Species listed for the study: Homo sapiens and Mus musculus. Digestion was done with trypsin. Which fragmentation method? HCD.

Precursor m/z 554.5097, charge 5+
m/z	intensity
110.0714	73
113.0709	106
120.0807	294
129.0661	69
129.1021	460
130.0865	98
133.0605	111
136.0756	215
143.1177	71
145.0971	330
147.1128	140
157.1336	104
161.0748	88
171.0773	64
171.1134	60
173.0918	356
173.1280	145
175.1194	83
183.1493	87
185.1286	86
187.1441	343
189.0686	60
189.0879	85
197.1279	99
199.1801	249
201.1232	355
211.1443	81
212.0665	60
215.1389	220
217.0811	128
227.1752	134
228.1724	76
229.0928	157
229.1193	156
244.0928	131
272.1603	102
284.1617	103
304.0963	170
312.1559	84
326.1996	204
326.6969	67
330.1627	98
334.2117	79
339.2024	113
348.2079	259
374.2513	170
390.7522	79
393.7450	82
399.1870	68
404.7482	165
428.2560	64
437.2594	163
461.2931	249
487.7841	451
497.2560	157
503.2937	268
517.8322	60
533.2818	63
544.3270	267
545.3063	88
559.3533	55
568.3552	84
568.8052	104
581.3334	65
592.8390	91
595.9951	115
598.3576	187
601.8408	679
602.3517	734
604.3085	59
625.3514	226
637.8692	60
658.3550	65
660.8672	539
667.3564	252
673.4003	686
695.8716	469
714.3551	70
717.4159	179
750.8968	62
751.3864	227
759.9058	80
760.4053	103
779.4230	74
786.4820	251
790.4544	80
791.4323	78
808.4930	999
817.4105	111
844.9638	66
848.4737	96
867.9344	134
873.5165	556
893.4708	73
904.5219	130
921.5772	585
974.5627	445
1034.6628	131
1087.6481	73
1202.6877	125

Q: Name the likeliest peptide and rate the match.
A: TAVKPTPIILTDQGMDLTSLAVEARK
Chance of being right: 0.99

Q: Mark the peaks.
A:
147.1128 y1 +K
374.2513 y3 +AR
503.2937 y4 +E
673.4003 y6 +AV
786.4820 y7 +L
393.7450 y7^2+
873.5165 y8 +S
437.2594 y8^2+
974.5627 y9 +T
487.7841 y9^2+
1087.6481 y10 +L
544.3270 y10^2+
601.8408 y11^2+ +D
667.3564 y12^2+ +M
695.8716 y13^2+ +G
759.9058 y14^2+ +Q
817.4105 y15^2+ +D
867.9344 y16^2+ +T
173.0918 b2 +TA
272.1603 b3 +V
598.3576 b6 +KPT
348.2079 b7^2+ +P
808.4930 b8 +I
404.7482 b8^2+
921.5772 b9 +I
461.2931 b9^2+
1034.6628 b10 +L
517.8322 b10^2+
568.3552 b11^2+ +T
129.1021 y1-H2O
130.0865 y1-NH3
428.2560 y8-H2O^2+
592.8390 y11-H2O^2+
658.3550 y12-H2O^2+
750.8968 y14-H2O^2+
751.3864 y14-NH3^2+
581.3334 b6-NH3
339.2024 b7-H2O^2+
559.3533 b11-H2O^2+
145.0971 a2
143.1177 int(AV-CO)
157.1336 int(LA-CO)
161.0748 int(GM-CO)
171.0773 int(TS-H2O)
171.1134 int(AV)
173.1280 int(SL-CO)
183.1493 int(PI-CO)
185.1286 int(LA)
187.1441 int(LT-CO)
189.0686 int(GM)
189.0879 int(TS)
197.1279 int(LT-H2O)
199.1801 int(II-CO)
201.1232 int(SL)
211.1443 int(PI)
215.1389 int(LT)
217.0811 int(TD)
227.1752 int(II)
228.1724 int(VK)
229.1193 int(DL)
244.0928 int(DQ)
304.0963 int(GMD)
760.4053 y14^2+ 13C

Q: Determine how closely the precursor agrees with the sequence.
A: The calculated m/z comes out at 554.5103, for an error of -1.2 ppm.

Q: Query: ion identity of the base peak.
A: m/z 808.4930 is b8: the first 8 residues (TAVKPTPI), charge 1+.